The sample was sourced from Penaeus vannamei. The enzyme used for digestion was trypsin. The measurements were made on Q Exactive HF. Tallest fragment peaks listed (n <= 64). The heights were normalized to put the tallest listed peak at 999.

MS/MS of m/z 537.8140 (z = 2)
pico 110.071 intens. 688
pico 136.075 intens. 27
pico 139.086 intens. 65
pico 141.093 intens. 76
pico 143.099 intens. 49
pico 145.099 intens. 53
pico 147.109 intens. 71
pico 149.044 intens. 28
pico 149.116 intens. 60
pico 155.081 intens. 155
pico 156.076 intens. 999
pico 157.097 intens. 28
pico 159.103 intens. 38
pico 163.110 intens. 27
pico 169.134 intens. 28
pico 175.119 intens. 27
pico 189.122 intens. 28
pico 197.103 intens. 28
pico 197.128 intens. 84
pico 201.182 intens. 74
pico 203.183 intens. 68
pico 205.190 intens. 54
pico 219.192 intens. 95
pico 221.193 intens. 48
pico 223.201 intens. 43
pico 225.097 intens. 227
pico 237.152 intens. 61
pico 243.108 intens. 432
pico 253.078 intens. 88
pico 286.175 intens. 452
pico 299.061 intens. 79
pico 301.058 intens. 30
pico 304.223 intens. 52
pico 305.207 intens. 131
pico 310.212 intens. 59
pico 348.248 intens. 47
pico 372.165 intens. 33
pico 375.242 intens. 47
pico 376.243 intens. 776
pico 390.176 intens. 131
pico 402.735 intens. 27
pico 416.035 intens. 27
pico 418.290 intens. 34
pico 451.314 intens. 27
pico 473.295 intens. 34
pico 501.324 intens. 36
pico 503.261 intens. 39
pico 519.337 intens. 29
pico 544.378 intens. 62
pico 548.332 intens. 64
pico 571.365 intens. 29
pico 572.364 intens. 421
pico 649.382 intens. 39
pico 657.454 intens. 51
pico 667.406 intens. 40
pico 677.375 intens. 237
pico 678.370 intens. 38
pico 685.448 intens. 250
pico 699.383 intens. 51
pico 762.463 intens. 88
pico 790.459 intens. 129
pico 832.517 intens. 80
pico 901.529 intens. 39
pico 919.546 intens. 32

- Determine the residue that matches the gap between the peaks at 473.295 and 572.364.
  Taking the difference yields 99.069, in agreement with valine (V), residue mass 99.068.

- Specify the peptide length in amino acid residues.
  Peptide length = 7 residues.

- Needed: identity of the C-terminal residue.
  Residue: histidine (H).

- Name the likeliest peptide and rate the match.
  (itraq8)-APVIFSH
Conf.: 98%
Alternative assignments: none

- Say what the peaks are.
  110.071  H immonium
156.076  y1
169.134  int PV-28
197.128  int PV
225.097  y2-18
243.108  y2
310.212  int PVI
348.248  a1
372.165  y3-18
376.243  b1
390.176  y3
473.295  b2
503.261  y4
544.378  a3
572.364  b3
657.454  a4
685.448  b4
699.383  y6
832.517  b5
901.529  b6-18
919.546  b6

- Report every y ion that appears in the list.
  y1, y2, y3, y4 and y6.

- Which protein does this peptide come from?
  Dipeptidase (C7M84_005247, A0A3R7MA30), residues 812 to 818; it is shared, with other genes numbering 4.

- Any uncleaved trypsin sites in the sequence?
  No.

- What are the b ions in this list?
  b1, b2, b3, b4, b5 and b6.